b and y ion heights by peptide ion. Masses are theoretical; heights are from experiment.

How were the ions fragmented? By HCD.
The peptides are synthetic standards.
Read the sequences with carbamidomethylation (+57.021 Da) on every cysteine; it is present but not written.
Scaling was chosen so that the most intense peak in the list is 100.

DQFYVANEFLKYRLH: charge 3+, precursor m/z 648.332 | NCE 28
156.077   9 "y1";
244.093   71 "b2";
269.161   3 "y2";
391.161   13 "b3";
425.262   3 "y3";
488.790   1 "y7^2+";
554.225   3 "b4";
588.325   6 "y4";
610.333   8 "y9^2+";
645.851   40 "y10^2+";
695.385   57 "y11^2+";
716.420   6 "y5";
776.917   71 "y12^2+";
829.504   4 "y6";
850.451   100 "y13^2+";
976.573   3 "y7";
1219.658   2 "y9";
1290.695   2 "y10"

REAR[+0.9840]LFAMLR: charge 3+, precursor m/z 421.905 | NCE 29
175.119   13 "y1";
210.125   1 "y3^2+";
245.644   2 "y4^2+";
257.640   7 "b4^2+";
286.151   3 "b2";
288.203   13 "y2";
319.178   4 "y5^2+";
357.188   9 "b3";
419.243   42 "y3";
490.281   100 "y4";
514.273   29 "b4";
627.357   22 "b5";
637.349   60 "y5";
750.433   10 "y6";
774.426   3 "b6"

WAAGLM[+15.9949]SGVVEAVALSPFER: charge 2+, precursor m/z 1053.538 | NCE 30
175.119   27 "y1";
258.124   28 "b2";
386.182   11 "b4";
499.266   17 "b5";
548.283   71 "y4";
635.315   93 "y5";
646.302   10 "b6";
748.399   38 "y6";
790.355   3 "b8";
819.436   97 "y7";
889.424   13 "b9";
918.504   39 "y8";
960.498   3 "y19^2+";
989.541   62 "y9";
1118.584   74 "y10";
1217.652   100 "y11";
1316.721   15 "y12";
1373.742   39 "y13";
1460.774   53 "y14";
1607.810   14 "y15"